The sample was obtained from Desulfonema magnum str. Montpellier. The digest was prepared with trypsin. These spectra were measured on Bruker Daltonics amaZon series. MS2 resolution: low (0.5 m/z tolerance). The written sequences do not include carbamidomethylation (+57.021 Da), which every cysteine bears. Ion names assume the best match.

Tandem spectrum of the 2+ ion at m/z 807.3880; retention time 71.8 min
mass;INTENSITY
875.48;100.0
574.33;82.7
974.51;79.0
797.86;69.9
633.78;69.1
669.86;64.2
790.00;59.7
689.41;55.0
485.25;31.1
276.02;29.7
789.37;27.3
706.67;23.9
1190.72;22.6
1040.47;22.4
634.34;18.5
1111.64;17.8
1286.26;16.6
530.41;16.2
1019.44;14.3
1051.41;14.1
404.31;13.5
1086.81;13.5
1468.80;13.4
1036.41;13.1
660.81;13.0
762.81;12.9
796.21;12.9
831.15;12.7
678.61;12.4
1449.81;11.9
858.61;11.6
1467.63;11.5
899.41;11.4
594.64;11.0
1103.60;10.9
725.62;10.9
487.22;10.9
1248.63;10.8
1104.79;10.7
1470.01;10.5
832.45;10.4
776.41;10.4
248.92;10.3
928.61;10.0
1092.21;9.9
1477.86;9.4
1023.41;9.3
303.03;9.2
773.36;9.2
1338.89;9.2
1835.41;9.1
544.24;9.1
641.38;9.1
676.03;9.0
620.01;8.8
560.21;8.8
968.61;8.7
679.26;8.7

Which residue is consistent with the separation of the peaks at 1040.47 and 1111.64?
The observed gap, 71.17, agrees with the residue mass of alanine (A), 71.04.

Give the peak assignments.
y3+ 404.31; y5+ 574.33; y6+ 689.41; y8+ 875.48; y9+ 974.51; y10+ 1103.60; y11++ 633.78; b9+ 1040.47; b10+ 1111.64; b13+ 1467.63; y4-H2O+ 485.25; y11-H2O+ 1248.63

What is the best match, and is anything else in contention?
YIAYEVGEDAVKEK - 99%